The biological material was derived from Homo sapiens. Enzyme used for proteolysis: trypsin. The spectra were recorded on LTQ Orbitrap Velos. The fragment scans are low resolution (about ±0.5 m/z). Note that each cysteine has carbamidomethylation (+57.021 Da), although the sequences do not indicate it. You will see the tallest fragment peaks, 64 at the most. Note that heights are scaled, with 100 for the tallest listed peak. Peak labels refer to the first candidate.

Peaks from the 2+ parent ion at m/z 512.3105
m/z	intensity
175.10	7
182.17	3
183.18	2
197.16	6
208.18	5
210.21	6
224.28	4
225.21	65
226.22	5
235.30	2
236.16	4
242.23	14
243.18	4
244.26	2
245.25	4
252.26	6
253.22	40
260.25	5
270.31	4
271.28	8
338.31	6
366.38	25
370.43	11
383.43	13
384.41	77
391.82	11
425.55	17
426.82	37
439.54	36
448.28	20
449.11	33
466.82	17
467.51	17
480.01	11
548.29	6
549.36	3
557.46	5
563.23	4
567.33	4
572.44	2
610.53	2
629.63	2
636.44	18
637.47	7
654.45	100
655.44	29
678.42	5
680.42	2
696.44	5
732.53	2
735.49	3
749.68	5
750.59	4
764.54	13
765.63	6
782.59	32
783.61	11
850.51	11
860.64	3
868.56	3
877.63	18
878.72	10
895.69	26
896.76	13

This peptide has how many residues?
Length: 8 residues.

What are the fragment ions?
260.25 -> y2 | 557.46 -> y4 | 654.45 -> y5 | 782.59 -> y6 | 391.82 -> y6^2+ | 895.69 -> y7 | 242.23 -> b2 | 370.43 -> b3 | 467.51 -> b4 | 764.54 -> b6 | 877.63 -> b7 | 439.54 -> b7^2+ | 636.44 -> y5-H2O | 224.28 -> b2-H2O | 225.21 -> b2-NH3 | 610.53 -> b5-NH3 | 860.64 -> b7-NH3 | 655.44 -> y5 isotope | 783.61 -> y6 isotope | 878.72 -> b7 isotope | 896.76 -> y7 isotope

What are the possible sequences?
KLKPCHLK (confidence 0.99)

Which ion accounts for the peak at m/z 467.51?
m/z 467.51 is due to b4, that is, the first 4 residues (KLKP), charge 1+.

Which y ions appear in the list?
y2, y4, y5, y6 and y7.